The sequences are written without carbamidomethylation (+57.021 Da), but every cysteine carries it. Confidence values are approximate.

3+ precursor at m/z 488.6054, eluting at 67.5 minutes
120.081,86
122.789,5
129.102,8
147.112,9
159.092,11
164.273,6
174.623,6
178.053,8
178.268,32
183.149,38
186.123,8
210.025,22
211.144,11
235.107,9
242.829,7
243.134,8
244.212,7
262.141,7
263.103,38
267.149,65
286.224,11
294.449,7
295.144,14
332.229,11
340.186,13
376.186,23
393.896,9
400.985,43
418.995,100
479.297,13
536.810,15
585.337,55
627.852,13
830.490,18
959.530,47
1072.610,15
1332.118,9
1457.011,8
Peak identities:
* 120.081 = F immonium
* 129.102 = y1-H2O
* 147.112 = y1
* 159.092 = W immonium
* 183.149 = internal-PL-CO
* 186.123 = internal-GK
* 211.144 = internal-PL
* 243.134 = internal-LE
* 267.149 = a2
* 295.144 = b2
* 332.229 = y3
* 340.186 = internal-PLE
* 536.810 = y9++
* 585.337 = y10++
* 830.490 = y7
* 959.530 = y8
* 1072.610 = y9
Proposed peptide: FFPLEAWQIGKK - very high
Mods: none; Calculated monoisotopic mass: 1462.7973 Da; Error: -2.0 ppm; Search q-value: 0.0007; Precursor neutral mass: 1462.794 Da; Residues the ladder does not order: A6-I9, G10-K11

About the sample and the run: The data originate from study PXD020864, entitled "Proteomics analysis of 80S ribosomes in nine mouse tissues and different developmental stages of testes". Sample from Mus musculus. The sample: material: testis; time: adult; extract: 80S ribosome (monosome) proteins. Cleaved with trypsin. Instrument: Orbitrap Fusion Lumos (fragmentation by HCD).